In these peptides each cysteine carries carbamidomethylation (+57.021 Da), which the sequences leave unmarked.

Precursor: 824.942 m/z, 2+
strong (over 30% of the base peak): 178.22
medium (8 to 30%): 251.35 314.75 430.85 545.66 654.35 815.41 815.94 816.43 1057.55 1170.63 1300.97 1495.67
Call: ELVHIK(+114.04)PDQSNVR - 90%
Mods: a diglycine remnant of ubiquitin on K6; Molecular formula: C70H117N23O23; Theoretical neutral mass: 1647.8693 Da; Intensity explained: 40%; From protein: Solute carrier family 12 member 4 (SLC12A4, Q9UP95); Observed mass: 1647.869 Da; Order taken from the database: E1-V3, P7-R13
What each peak is: y10++ (654.35); y7 (815.41); p-H2O++ (815.94); p-NH3++ (816.43); y8 (1057.55); y9 (1170.63)

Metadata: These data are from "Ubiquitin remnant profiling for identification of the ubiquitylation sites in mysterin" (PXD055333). Sample: Homo sapiens. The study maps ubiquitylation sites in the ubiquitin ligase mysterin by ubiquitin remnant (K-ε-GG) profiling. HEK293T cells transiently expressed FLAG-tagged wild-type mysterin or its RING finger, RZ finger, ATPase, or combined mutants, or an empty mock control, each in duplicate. The sample: strain: HEK293T; material: cells; extract: K-ε-GG ubiquitin remnant peptide enrichment. Proteins were digested with trypsin. MS/MS on Orbitrap Fusion Lumos, fragmentation by HCD.